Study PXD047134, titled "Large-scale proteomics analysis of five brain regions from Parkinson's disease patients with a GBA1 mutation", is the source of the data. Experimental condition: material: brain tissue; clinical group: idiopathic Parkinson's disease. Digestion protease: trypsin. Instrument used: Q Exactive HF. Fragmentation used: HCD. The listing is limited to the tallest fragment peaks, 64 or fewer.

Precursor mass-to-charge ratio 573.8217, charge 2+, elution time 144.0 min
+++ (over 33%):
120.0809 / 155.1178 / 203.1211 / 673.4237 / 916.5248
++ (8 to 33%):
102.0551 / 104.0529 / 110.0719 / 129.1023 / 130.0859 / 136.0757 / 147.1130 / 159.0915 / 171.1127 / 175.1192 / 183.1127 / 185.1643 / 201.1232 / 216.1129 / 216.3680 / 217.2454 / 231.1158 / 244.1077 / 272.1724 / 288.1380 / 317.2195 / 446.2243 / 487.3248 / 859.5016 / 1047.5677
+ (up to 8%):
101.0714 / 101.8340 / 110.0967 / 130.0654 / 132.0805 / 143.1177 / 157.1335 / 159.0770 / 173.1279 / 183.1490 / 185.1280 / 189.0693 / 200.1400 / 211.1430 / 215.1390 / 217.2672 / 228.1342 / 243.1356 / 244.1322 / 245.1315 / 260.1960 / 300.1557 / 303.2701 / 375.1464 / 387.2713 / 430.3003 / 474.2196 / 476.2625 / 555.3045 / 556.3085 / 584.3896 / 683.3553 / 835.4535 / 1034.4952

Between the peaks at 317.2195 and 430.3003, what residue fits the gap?
Between the peaks lies a gap of 113.0808, matching leucine or isoleucine (L/I), for which the residue mass is 113.0841.

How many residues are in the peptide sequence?
Number of residues: 11.

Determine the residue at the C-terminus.
Lysine, written K.

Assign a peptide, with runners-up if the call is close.
VMGWVSGLGLK 0.99

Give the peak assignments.
104.0529 immonium M; 129.1023 y1-H2O; 130.0859 y1-NH3; 143.1177 internal GL-CO; 147.1130 y1; 159.0915 immonium W; 171.1127 internal GL; 189.0693 internal MG; 203.1211 a2; 216.1129 internal GW-CO; 228.1342 internal GLG; 231.1158 b2; 244.1077 internal GW; 260.1960 y2; 288.1380 b3; 317.2195 y3; 375.1464 internal MGW; 430.3003 y4; 446.2243 a4; 474.2196 b4; 487.3248 y5; 673.4237 y7; 859.5016 y8; 916.5248 y9; 1047.5677 y10

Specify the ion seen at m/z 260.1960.
m/z 260.1960 is assigned as y2, that is, the last 2 residues (LK), charge 1+.

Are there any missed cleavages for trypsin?
Count: 0.

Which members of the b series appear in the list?
b2, b3 and b4.